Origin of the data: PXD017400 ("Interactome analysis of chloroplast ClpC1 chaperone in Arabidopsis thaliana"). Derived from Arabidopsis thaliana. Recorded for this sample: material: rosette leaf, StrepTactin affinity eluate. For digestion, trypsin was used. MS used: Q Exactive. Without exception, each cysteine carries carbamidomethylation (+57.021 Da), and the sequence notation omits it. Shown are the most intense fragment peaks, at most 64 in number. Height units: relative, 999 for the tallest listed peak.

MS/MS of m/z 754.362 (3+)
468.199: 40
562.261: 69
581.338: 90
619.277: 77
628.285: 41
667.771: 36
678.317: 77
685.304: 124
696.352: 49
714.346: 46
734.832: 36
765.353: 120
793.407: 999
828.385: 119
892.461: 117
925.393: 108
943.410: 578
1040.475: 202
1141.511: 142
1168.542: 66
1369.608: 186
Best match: NDVVREDDPTNNVPDSIFSK
Posterior probability: 90%
PTMs: none | Calculated mass: 2260.0608 Da | Intensity explained: 88% | Bond coverage: 9 of 19 | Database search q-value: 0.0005 | Measured neutral mass: 2260.064 Da | Order taken from the database: N1-D7, S16-K20
Peak identities:
* 581.338 = y5+
* 696.352 = y6+
* 793.407 = y7+
* 892.461 = y8+
* 828.385 = b7+
* 943.410 = b8+
* 1040.475 = b9+
* 1141.511 = b10+
* 628.285 = b11++
* 1369.608 = b12+
* 685.304 = b12++
* 734.832 = b13++
* 925.393 = b8-H2O+
* 562.261 = b10-H2O++
* 619.277 = b11-H2O++